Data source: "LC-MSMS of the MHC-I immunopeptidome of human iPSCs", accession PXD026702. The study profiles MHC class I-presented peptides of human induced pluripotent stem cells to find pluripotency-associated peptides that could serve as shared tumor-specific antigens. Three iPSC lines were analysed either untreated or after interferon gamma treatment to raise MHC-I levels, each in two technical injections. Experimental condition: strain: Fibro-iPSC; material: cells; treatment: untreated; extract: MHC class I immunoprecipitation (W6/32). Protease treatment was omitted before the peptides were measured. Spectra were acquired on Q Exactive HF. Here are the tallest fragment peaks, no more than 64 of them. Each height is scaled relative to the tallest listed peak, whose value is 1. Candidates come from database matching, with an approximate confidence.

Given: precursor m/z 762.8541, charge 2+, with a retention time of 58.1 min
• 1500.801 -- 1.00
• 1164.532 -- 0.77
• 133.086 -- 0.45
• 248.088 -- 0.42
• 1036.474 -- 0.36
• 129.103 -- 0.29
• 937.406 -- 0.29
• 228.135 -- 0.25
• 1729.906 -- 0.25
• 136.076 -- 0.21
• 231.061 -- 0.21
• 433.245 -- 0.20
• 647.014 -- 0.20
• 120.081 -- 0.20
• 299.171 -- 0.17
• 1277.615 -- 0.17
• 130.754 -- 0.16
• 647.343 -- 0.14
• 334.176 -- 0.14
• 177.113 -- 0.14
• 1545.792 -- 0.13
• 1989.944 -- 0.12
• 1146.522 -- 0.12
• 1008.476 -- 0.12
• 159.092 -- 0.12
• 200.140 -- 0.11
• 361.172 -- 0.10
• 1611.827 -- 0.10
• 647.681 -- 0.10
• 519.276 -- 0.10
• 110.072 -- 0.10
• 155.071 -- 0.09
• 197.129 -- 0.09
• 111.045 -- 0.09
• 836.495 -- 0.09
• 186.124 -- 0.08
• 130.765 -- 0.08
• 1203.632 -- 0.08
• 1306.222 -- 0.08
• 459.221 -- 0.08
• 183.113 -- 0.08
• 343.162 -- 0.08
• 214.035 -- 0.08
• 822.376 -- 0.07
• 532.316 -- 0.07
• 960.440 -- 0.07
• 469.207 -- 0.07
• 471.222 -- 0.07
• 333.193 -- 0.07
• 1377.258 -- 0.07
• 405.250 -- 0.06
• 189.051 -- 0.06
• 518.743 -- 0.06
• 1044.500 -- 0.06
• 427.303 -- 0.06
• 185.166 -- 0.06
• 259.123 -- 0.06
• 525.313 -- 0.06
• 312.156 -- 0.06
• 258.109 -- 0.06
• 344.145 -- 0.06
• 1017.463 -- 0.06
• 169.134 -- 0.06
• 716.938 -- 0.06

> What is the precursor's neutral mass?
Computed: 1523.694 Da. Method: (m/z − 1.00728) × 2.

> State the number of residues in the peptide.
The peptide is 13 residues long.

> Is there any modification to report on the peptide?
No.

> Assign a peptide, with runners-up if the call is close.
#1 FGKWSTDDVQIND	confident

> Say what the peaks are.
248.088 [y2], 361.172 [y3], 333.193 [b3], 519.276 [b4], 822.376 [b7], 937.406 [b8], 469.207 [b8++], 1036.474 [b9], 518.743 [b9++], 1164.532 [b10], 1277.615 [b11], 231.061 [y2-NH3], 343.162 [y3-H2O], 344.145 [y3-NH3], 471.222 [y4-H2O], 1146.522 [b10-H2O], 1008.476 [a9], 120.081 [immonium F], 159.092 [immonium W]

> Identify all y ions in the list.
y2 and y3.

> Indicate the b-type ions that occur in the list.
b3, b4, b7, b8, b9, b10 and b11.

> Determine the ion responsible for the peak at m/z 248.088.
The peak at m/z 248.088 is y2: the last 2 residues (ND), charge 1+.